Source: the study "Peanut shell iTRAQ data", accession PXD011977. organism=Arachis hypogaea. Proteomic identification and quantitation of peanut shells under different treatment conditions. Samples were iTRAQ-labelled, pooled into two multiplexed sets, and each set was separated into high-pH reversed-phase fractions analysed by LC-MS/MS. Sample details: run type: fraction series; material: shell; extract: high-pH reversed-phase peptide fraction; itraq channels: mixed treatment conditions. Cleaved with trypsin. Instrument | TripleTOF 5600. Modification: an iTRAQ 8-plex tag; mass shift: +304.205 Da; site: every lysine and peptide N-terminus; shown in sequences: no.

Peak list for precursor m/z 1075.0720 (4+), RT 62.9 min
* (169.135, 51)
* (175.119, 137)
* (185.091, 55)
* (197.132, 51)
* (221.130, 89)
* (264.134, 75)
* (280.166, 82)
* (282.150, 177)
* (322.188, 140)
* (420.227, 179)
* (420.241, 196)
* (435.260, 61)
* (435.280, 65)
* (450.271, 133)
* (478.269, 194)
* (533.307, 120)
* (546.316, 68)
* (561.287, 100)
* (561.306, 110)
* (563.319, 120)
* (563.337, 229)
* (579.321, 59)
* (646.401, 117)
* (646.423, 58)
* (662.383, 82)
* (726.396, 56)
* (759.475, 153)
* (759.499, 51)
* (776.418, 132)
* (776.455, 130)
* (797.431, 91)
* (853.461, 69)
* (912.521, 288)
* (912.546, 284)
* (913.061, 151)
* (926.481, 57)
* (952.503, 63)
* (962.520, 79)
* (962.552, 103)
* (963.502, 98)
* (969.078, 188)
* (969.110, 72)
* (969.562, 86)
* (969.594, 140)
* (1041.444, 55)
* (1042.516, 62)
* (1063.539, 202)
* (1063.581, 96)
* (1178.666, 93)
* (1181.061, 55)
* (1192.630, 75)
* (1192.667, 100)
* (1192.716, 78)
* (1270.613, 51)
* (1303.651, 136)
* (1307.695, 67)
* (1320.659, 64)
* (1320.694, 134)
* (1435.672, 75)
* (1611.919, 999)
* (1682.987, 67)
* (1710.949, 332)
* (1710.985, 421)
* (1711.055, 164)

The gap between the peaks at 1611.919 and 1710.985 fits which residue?
The match is valine (V): gap 99.066, residue mass 99.068.

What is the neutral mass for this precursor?
4296.259 Da = 4 × (m/z − 1.00728).

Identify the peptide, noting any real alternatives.
DLLIPLRELEDVIIPPSPVTFAEDQETWNVQLFR (very high, 99%)

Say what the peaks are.
  1611.919 b11
  1710.985 b12
  912.546 b13(2+)
  563.337 y4
  420.241 b1
  478.269 PPSPV internal
  969.078 b14(2+)
  322.188 y2
  175.119 y1
  1303.651 y10-17
  776.455 y6
  646.401 b3
  1063.581 y8
  962.520 y7
  1192.630 y9
  1435.672 y11
  435.280 y3
  1320.659 y10
  1181.061 y20(2+)
  185.091 PS internal
  759.499 b4

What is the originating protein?
Phospholipase D (plda2, Q2HWT8), residues 432 to 465 (not unique: other genes encoding it, 2).